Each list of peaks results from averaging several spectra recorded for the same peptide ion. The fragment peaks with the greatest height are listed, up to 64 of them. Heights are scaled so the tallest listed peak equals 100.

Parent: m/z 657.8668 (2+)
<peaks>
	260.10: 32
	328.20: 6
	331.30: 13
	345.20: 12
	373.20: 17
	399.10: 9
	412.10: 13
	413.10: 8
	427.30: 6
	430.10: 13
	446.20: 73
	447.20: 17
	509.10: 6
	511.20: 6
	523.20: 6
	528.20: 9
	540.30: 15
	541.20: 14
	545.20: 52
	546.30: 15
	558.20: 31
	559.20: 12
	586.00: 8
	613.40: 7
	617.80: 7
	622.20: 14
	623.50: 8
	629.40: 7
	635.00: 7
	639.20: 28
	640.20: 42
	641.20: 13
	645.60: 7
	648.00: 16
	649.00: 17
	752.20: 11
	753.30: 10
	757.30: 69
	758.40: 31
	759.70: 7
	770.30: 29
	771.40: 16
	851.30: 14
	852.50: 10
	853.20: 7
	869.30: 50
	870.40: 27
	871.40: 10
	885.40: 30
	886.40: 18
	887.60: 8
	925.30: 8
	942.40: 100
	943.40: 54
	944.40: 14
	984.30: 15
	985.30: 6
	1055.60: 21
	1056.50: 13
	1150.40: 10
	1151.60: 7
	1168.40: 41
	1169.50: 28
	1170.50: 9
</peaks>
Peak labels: 260.10 [y2 or b3] | 331.30 [y3] | 345.20 [a4] | 373.20 [b4] | 412.10 [b5-H2O] | 430.10 [b5] | 446.20 [y4] | 447.20 [y4+i] | 528.20 [y5-NH3 or y10^2] | 545.20 [y5] | 546.30 [y5+i] | 558.20 [b6] | 559.20 [b6+i] | 586.00 [y11^2] | 639.20 [b7-H2O] | 649.00 [precursor-H2O^2] | 752.20 [b8-H2O] | 757.30 [y7] | 758.40 [y7+i] | 770.30 [b8] | 771.40 [b8+i] | 851.30 [b9-H2O] | 869.30 [b9] | 870.40 [b9+i] | 885.40 [y8] | 886.40 [y8+i] | 942.40 [y9] | 943.40 [y9+i] | 984.30 [b10] | 985.30 [b10+i] | 1055.60 [y10] | 1056.50 [y10+i] | 1150.40 [b12-H2O] | 1168.40 [b12] | 1169.50 [b12+i]
Top candidate: SGDLGQVLVDAIK
Chance of being right: 0.99
PTMs: none | Calculated mass: 1313.7191 Da | Intensity explained: 76% | Bond coverage: 9 of 12 | From protein: Universal stress protein A (uspA, P0AED0) | Location: 88-100

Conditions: This sample is of Escherichia coli origin. The method of fragmentation was CID. Expect fragment mass errors of up to 0.5 m/z.